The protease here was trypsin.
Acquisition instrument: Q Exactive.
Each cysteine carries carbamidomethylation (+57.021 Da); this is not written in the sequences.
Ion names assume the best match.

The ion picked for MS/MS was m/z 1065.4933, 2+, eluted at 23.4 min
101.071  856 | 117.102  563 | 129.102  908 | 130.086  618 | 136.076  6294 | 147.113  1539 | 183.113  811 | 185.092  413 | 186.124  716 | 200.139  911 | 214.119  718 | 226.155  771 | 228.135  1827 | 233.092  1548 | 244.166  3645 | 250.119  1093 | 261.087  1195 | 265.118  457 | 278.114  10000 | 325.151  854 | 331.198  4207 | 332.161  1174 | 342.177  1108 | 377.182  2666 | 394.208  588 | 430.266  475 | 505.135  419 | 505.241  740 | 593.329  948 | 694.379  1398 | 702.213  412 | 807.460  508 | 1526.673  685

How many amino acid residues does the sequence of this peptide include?
18 residues long.

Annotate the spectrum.
147.113 y1 +K, 244.166 y2 +P, 331.198 y3 +S, 430.266 y4 +V, 593.329 y5 +Y, 694.379 y6 +T, 807.460 y7 +I, 1526.673 y13, 278.114 b2 +YN, 377.182 b3 +V, 505.241 b4 +Q, 129.102 y1-H2O, 130.086 y1-NH3, 226.155 y2-H2O, 261.087 b2-NH3, 250.119 a2, 185.092 internal SP, 186.124 internal NV-CO, 200.139 internal VQ-CO, 214.119 internal NV, 228.135 internal VQ, 265.118 internal TY, 342.177 internal NVQ, 505.135 internal NCDD, 101.071 immonium Q, 136.076 immonium Y

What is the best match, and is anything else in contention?
YNVQVNCDDNTITYVSPK [firm, 99%]